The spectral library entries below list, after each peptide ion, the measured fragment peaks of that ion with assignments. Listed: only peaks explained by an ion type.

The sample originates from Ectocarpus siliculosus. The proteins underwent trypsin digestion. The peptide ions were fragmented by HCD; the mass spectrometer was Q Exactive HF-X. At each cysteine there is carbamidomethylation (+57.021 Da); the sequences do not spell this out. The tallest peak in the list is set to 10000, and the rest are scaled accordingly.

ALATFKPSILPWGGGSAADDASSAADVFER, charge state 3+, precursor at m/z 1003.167
    298.176  4307 (PSI internal)
    341.160  1499 (PWG internal)
    411.262  1393 (PSIL internal)
    451.229  2594 (y(3))
    486.274  1327 (b(5)-H2O)
    550.300  3118 (y(4))
    665.323  1984 (y(5))
    736.359  3870 (y(6))
    807.397  3257 (y(7))
    894.433  5659 (y(8))
    929.533  1854 (b(9))
    981.462  7626 (y(9))
    983.440  4593 (y(20)++)
    1042.630  10000 (b(10))
    1052.503  4461 (y(10))
    1167.521  4028 (y(11))
    1282.553  6816 (y(12))
    1353.592  6081 (y(13))
    1424.626  2466 (y(14))
    1682.733  2590 (y(18))
Conf.: near certain, 99%

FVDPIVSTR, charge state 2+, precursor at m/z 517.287
    72.081  3428 (V immonium)
    74.061  511 (T immonium)
    86.097  6533 (L/I immonium)
    120.081  10000 (F immonium)
    175.119  1674 (y(1))
    219.149  7739 (a(2))
    247.144  1896 (b(2))
    336.705  1483 (y(6)++)
    362.171  1033 (b(3))
    363.202  876 (y(3))
    462.267  1624 (y(4))
    672.403  4937 (y(6))
    787.430  2379 (y(7))
Conf.: near certain, 99%

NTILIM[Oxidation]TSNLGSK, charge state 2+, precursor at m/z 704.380
    129.103  5691 (y(1)-H2O)
    130.087  1630 (y(1)-NH3)
    147.113  3636 (y(1))
    187.144  1610 (TI-CO internal)
    188.103  4422 (a(2))
    198.088  5732 (b(2)-H2O)
    199.181  2300 (IL-CO internal)
    215.140  1138 (TI internal)
    216.098  10000 (b(2))
    227.176  2169 (IL internal)
    285.157  1031 (NLG internal)
    291.166  2317 (y(3))
    301.186  1963 (a(3))
    311.172  7554 (b(3)-H2O)
    329.183  8927 (b(3))
    404.251  1274 (y(4))
    424.256  951 (b(4)-H2O)
    442.270  2845 (b(4))
    483.749  1007 (y(9)++)
    501.270  1781 (y(5)-NH3)
    518.296  1070 (y(5))
    605.327  2211 (y(6))
    706.374  3582 (y(7))
    789.411  2933 (y(8)-CH4SO)
    853.409  6027 (y(8))
    873.443  936 (b(8)-NH3)
    902.497  3442 (y(9)-CH4SO)
    966.493  6564 (y(9))
    1015.581  3336 (y(10)-CH4SO)
    1079.570  7325 (y(10))
    1192.671  1090 (y(11))
Conf.: near certain, 99%

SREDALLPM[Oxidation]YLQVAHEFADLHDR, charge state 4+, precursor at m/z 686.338
    199.181  1465 (LL-CO internal)
    200.139  837 (QV-CO internal)
    227.176  971 (LL internal)
    228.135  1215 (QV internal)
    488.208  861 (b(4))
    540.291  1626 (y(4))
    559.247  3199 (b(5))
    570.262  1000 (y(9)++)
    644.336  1649 (a(6))
    653.313  5050 (y(16)+++)
    672.331  10000 (b(6))
    710.346  906 (y(12)-H2O++)
    710.836  919 (y(12)-NH3++)
    726.347  1046 (y(6))
    757.420  3480 (a(7))
    775.886  1142 (y(13)++)
    785.415  9063 (b(7))
    857.421  2795 (y(14)++)
    873.427  2116 (y(7))
    898.939  978 (y(15)-CH4SO++)
    922.426  4647 (y(15)-NH3++)
    930.934  873 (y(15)++)
    931.441  1126 (y(15)++ iso1)
    947.468  3512 (y(16)-CH4SO++)
    979.462  3395 (y(16)++)
    1002.463  1871 (y(8))
    1035.507  1637 (b(18)-H2O++)
    1139.520  1666 (y(9))
    1149.555  2208 (b(20)-H2O++)
    1210.552  1379 (y(10))
Conf.: near certain, 99%

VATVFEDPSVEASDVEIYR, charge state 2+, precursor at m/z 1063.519
    171.113  1145 (b(2))
    173.128  916 (TV-CO internal)
    175.119  916 (y(1))
    201.123  845 (TV internal)
    219.149  571 (VF-CO internal)
    247.144  800 (VF internal)
    254.150  4077 (b(3)-H2O)
    272.160  2927 (b(3))
    277.118  602 (FE internal)
    338.182  665 (y(2))
    343.234  843 (a(4))
    348.192  398 (TVF internal)
    353.218  2476 (b(4)-H2O)
    371.230  860 (b(4))
    376.186  558 (VFE internal)
    392.144  1450 (FED internal)
    419.230  801 (ATVF internal)
    451.267  711 (y(3))
    490.303  377 (a(5))
    491.212  482 (VFED internal)
    500.288  587 (b(5)-H2O)
    518.299  334 (b(5))
    580.310  677 (y(4))
    629.331  395 (b(6)-H2O)
    679.377  1350 (y(5))
    682.837  612 (y(12)++)
    744.355  602 (b(7)-H2O)
    762.368  726 (b(7))
    794.404  383 (y(6))
    881.437  974 (y(7))
    952.473  1678 (y(8))
    1081.514  2537 (y(9))
    1180.586  608 (y(10))
    1267.618  918 (y(11))
    1346.658  376 (y(12)-H2O)
    1347.636  327 (y(12)-NH3)
    1364.669  10000 (y(12))
    1479.696  2585 (y(13))
    1590.729  375 (y(14)-H2O)
    1608.736  2009 (y(14))
    1755.810  2222 (y(15))
Conf.: near certain, 99%